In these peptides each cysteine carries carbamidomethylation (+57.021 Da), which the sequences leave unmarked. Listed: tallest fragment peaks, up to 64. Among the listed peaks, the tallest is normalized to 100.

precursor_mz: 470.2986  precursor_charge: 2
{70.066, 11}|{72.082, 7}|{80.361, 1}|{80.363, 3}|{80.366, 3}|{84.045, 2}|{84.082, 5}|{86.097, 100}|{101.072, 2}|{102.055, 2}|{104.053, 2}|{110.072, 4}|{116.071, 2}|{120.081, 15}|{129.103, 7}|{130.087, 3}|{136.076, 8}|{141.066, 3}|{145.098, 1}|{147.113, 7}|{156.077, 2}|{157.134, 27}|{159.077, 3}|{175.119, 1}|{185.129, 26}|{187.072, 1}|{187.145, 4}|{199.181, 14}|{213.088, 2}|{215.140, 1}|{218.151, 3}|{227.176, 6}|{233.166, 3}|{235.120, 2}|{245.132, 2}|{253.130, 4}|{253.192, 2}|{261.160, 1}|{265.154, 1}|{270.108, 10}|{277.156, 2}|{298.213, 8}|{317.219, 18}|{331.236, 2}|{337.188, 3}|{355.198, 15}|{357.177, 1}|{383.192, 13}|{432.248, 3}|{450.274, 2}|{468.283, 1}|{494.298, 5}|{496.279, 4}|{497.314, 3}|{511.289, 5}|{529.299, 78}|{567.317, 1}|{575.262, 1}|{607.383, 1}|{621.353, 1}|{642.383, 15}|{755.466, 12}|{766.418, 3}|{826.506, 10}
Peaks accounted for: y1 (147.11); y3 (317.22); y4 (432.25); y5 (529.30); y5++ (265.15); y6 (642.38); y7 (755.47); y8 (826.51); b2 (185.13); b3 (298.21); y1-H2O (129.10); y1-NH3 (130.09); y5-H2O (511.29); a2 (157.13); int(DA-CO) (159.08); int(DA) (187.07); int(LL-CO) (199.18); int(PD) (213.09); int(LL) (227.18); int(PDAV) (383.19); imm P (70.07); imm V (72.08); imm K-NH3 (84.08); imm L/I (86.10)
Shortlist:
1) IALLPDAVK [0.99]
Modified residues: none; Calculated mass: 938.5801 Da; Mass error: +2.7 ppm; Explained intensity: 74%; Cleavages seen: 7 of 8; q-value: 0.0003; Protein: HD domain-containing protein (FUT82_15730, A0A0B7H226); Position in protein: 397-405; Precursor neutral mass: 938.583 Da; Order taken from the database: A7-V8

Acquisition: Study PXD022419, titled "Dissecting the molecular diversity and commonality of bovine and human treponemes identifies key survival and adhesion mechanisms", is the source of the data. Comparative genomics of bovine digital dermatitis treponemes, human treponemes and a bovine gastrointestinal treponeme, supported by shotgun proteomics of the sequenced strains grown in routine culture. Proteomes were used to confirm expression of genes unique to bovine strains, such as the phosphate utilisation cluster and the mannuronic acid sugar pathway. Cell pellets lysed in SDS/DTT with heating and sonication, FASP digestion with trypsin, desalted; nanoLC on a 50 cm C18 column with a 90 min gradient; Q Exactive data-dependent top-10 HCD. Recorded for this sample: organism: Treponema phagedenis; material: cell pellet. Digestion protease: trypsin. These spectra were measured on Q Exactive.